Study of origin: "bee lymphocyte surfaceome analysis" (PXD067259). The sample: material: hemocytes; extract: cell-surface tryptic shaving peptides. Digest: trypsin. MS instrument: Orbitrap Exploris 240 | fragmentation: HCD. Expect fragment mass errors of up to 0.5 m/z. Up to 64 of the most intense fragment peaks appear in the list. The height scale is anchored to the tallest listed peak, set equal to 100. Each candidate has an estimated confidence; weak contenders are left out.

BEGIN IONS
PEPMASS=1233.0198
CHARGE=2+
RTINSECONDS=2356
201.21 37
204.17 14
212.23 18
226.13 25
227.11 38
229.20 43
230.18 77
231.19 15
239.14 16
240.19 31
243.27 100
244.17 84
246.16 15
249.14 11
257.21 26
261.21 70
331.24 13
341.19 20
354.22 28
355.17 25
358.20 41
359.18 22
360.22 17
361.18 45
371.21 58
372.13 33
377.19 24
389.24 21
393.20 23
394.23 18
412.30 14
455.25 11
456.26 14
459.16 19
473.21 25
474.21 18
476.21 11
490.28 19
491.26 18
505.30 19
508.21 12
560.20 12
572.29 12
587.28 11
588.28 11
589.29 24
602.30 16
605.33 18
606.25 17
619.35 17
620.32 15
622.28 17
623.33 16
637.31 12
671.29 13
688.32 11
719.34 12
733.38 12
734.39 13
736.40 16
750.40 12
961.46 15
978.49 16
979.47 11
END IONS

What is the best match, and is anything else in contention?
#1 DIMNDFNQQTTQNDYFTQQN (prob. 99%)

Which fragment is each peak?
a2 (201.21) | b2 (229.20) | y2 (261.21) | b3 (360.22) | y3-18 (371.21) | y3 (389.24) | b4-18 (456.26) | y4-17 (473.21) | b4 (474.21) | y4 (490.28) | b5-17 (572.29) | b5 (589.29) | y5-18 (619.35) | y5 (637.31) | b6-17 (719.34) | b6 (736.40) | b8-17 (961.46) | b8 (978.49) | b8+i (979.47)

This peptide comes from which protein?
Uncharacterized protein DDB_G0283357 (LOC725387, A0A7M7FYQ3), residues 585 to 604.

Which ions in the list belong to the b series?
b2, b3, b4, b5, b6 and b8.

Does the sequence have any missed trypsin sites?
No.

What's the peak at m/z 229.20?
m/z 229.20 is assigned as b2, that is, the first 2 residues (DI), charge 1+.